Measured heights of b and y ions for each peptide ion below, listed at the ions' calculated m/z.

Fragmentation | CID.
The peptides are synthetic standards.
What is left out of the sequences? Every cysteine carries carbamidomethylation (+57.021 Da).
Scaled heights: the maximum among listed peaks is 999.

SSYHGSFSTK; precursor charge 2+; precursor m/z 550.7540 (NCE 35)
- 175.0713 (10) (b2)
- 248.1605 (50) (y2)
- 335.1925 (60) (y3)
- 382.1903 (689) (y7^2)
- 427.1774 (10) (b8^2)
- 463.7220 (659) (y8^2)
- 475.1936 (260) (b4)
- 477.7012 (20) (b9^2)
- 482.2609 (50) (y4)
- 507.2380 (210) (y9^2)
- 532.2150 (60) (b5)
- 569.2930 (90) (y5)
- 619.2471 (30) (b6)
- 626.3144 (999) (y6)
- 763.3734 (480) (y7)
- 766.3155 (60) (b7)
- 853.3475 (50) (b8)
- 926.4366 (90) (y8)
- 954.3952 (50) (b9)

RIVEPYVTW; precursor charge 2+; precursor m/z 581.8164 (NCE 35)
- 205.0972 (270) (y1)
- 270.1924 (10) (b2)
- 306.1448 (699) (y2)
- 369.2609 (60) (b3)
- 405.2133 (50) (y3)
- 429.2476 (40) (b7^2)
- 479.7715 (340) (b8^2)
- 498.3035 (190) (b4)
- 568.2766 (20) (y4)
- 665.3293 (180) (y5)
- 758.4196 (90) (b6)
- 794.3719 (50) (y6)
- 857.4880 (999) (b7)
- 958.5356 (619) (b8)

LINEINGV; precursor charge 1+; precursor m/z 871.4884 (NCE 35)
- 289.1506 (10) (y3)
- 341.2183 (70) (b3)
- 402.2347 (40) (y4)
- 470.2609 (909) (b4)
- 531.2773 (80) (y5)
- 583.3450 (999) (b5)
- 645.3203 (430) (y6)
- 697.3879 (719) (b6)
- 754.4094 (659) (b7)
- 758.4043 (10) (y7)

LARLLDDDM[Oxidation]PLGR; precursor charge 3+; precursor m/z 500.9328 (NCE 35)
- 175.1190 (90) (y1)
- 185.1284 (20) (b2)
- 221.6423 (230) (y4^2)
- 227.6604 (30) (b4^2)
- 232.1404 (190) (y2)
- 284.2025 (40) (b5^2)
- 295.1600 (150) (y5^2)
- 341.2296 (80) (b3)
- 345.2245 (80) (y3)
- 352.6734 (170) (y6^2)
- 399.2294 (80) (b7^2)
- 410.1869 (210) (y7^2)
- 442.2773 (999) (y4)
- 454.3136 (230) (b4)
- 456.7429 (170) (b8^2)
- 467.7004 (240) (y8^2)
- 524.2424 (50) (y9^2)
- 530.2606 (619) (b9^2)
- 567.3977 (250) (b5)
- 578.7870 (60) (b10^2)
- 580.7844 (30) (y10^2)
- 589.3126 (140) (y5)
- 635.3290 (170) (b11^2)
- 658.8350 (40) (y11^2)
- 663.8397 (80) (b12^2)
- 682.4246 (140) (b6)
- 694.3536 (20) (y12^2)
- 704.3396 (70) (y6)
- 797.4516 (100) (b7)
- 819.3665 (50) (y7)
- 912.4785 (100) (b8)
- 934.3935 (50) (y8)
- 1059.5139 (80) (b9)

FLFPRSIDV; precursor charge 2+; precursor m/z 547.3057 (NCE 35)
- 233.1132 (519) (y2)
- 261.1598 (509) (b2)
- 408.2282 (280) (b3)
- 417.2294 (420) (y7^2)
- 431.2527 (20) (b7^2)
- 433.2293 (10) (y4)
- 473.7715 (20) (y8^2)
- 488.7662 (270) (b8^2)
- 589.3304 (20) (y5)
- 661.3820 (10) (b5)
- 686.3832 (829) (y6)
- 833.4516 (999) (y7)
- 861.4981 (150) (b7)
- 946.5356 (10) (y8)
- 976.5251 (50) (b8)